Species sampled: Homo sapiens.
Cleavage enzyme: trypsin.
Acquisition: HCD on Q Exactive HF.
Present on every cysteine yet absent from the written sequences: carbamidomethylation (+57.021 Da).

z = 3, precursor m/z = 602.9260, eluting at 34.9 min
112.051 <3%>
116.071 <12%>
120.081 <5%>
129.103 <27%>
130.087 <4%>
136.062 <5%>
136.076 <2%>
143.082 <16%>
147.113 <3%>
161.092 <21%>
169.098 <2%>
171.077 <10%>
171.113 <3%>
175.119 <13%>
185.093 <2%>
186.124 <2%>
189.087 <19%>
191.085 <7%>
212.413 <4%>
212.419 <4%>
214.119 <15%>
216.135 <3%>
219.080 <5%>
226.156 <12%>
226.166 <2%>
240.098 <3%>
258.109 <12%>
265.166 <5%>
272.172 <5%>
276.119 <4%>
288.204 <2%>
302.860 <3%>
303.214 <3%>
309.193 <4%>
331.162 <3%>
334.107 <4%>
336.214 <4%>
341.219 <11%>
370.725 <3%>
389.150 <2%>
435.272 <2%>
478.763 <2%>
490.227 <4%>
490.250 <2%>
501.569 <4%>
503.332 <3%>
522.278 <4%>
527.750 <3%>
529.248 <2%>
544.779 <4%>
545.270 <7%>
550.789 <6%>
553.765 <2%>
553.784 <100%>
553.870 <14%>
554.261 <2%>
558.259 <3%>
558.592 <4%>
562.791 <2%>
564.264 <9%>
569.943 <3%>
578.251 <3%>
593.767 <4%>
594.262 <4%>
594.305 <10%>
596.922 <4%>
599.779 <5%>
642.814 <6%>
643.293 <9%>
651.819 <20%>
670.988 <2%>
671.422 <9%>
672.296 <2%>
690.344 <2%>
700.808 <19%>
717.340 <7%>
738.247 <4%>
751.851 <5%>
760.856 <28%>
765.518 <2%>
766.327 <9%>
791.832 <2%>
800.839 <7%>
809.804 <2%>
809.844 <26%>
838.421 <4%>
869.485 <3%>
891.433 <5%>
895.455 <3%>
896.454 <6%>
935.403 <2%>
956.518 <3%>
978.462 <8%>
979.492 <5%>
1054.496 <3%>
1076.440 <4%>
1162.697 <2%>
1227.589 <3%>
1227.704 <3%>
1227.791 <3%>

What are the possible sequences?
STSMDSGSSES(ph)PASLKR
Reliability: 99%

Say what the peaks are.
760.86  y15-H3PO4^2
809.84  y15^2
161.09  a2
651.82  y13-H3PO4^2
700.81  y13^2
189.09  b2
175.12  y1
258.11  b3-H2O
171.08  b2-H2O
594.31  y12-H3PO4^2
643.29  y12^2
671.42  y6
766.33  y14^2
717.34  y14-H3PO4^2
800.84  y15-H2O^2
550.79  y11-H3PO4^2
599.78  y11^2
336.21  y6^2
276.12  b3
522.28  y10-H3PO4^2
334.11  internal SMD
596.92  precursor-H2O^3
838.42  y7
503.33  y4
956.52  y9-H3PO4
1054.50  y9
303.21  y2
869.49  y8-H3PO4
527.75  y9^2
370.73  y7-H3PO4^2
478.76  y9-H3PO4^2
389.15  b4-H2O

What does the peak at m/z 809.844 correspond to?
You are looking at y15^2 at m/z 809.844, which corresponds to the last 15 residues (SMDSGSSESPASLKR), charge 2+.

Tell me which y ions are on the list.
y1, y2, y4, y6, y7, y9, y11, y12, y13, y14 and y15.

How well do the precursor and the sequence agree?
The calculated m/z comes out at 602.9240, for an error of +3.3 ppm.